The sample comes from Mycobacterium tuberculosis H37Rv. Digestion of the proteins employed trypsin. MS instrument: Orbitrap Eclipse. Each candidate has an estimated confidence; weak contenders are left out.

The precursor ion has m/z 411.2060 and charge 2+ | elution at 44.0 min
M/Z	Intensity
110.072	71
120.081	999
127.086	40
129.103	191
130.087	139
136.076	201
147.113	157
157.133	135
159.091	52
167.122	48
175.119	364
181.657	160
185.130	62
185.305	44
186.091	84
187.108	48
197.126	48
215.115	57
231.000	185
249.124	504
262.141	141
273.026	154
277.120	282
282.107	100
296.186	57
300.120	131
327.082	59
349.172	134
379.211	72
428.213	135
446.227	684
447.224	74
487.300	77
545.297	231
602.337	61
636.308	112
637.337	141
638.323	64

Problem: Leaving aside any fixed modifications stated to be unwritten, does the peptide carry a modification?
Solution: None.

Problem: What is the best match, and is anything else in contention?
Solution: FEVPSDK
Chance of being right: 0.99
Not ruled out: none

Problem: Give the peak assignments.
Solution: y1 (147.113) | y2 (262.141) | y3 (349.172) | y4 (446.227) | y5 (545.297) | b2 (277.120) | y1-H2O (129.103) | y1-NH3 (130.087) | y4-H2O (428.213) | a2 (249.124) | int(PSD-H2O) (282.107) | int(PSD) (300.120) | imm(F) (120.081)

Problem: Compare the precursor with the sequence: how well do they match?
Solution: The deviation from the calculated m/z of 411.2056 is +0.9 ppm.